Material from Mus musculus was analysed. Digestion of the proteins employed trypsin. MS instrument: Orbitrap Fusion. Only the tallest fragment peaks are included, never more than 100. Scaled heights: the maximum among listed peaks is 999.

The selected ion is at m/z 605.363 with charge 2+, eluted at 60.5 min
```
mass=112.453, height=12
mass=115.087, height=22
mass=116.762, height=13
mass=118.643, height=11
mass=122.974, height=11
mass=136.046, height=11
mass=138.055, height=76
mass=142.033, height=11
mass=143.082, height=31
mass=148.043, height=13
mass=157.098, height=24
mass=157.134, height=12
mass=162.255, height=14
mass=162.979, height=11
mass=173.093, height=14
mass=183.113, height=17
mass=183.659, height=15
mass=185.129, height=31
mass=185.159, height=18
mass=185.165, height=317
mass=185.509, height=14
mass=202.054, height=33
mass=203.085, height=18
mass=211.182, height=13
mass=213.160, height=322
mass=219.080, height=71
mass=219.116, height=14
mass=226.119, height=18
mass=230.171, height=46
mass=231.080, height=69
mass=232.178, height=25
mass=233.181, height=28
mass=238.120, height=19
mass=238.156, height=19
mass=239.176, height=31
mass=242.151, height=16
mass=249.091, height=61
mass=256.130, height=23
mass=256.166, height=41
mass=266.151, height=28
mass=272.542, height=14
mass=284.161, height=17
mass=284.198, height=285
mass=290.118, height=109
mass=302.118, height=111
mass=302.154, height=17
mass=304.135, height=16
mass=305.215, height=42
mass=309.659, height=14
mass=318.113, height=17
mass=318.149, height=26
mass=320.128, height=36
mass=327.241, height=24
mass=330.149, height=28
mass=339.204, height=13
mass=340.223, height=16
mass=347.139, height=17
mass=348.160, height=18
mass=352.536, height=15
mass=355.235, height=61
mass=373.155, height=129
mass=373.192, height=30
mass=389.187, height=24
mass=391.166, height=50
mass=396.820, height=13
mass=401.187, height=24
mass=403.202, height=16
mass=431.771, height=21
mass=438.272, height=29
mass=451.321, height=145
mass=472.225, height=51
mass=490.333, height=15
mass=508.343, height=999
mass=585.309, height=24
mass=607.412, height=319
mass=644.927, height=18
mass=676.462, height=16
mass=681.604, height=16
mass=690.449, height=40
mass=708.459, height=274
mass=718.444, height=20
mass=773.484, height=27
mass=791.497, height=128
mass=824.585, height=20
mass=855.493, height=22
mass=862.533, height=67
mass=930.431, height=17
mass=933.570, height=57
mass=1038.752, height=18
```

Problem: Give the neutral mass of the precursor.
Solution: First m/z − 1.00728, then × 2: 1208.711 Da.

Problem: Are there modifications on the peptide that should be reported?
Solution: Yes, report oxidation on M5 and a TMTpro tag on K9.

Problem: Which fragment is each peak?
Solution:
mz,ion
115.09,internal AA-CO
143.08,internal AA
157.10,internal VG
157.13,internal IA-CO
185.13,internal IA
185.17,a2
213.16,b2
219.08,internal AM(ox)
231.08,internal M(ox)T-H2O
249.09,internal M(ox)T
256.17,internal IAA
284.20,b3
290.12,internal AAM(ox)
302.12,internal AM(ox)T-H2O
305.22,cleaved tag
320.13,internal AM(ox)T
327.24,a4
330.15,internal M(ox)TV-H2O
348.16,internal M(ox)TV
355.24,b4
391.17,internal AAM(ox)T
403.20,internal IAAM(ox)
438.27,b5-CH4SO
451.32,y1
490.33,y2-H2O
508.34,y2
585.31,b6-H2O
607.41,y3
690.45,y4-H2O
708.46,y4
791.50,y5-CH4SO
855.49,y5
862.53,y6-CH4SO
933.57,y7-CH4SO

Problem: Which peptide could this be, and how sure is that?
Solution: {"VIAAM(ox)TVGK(tmtpro)": "firm, 99%"}

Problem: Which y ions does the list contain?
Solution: y1, y2, y3, y4 and y5.

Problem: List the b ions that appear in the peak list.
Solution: b2, b3 and b4.

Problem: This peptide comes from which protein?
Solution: AP-2 complex subunit beta (Ap2b1, Q9DBG3), residues 37 to 45.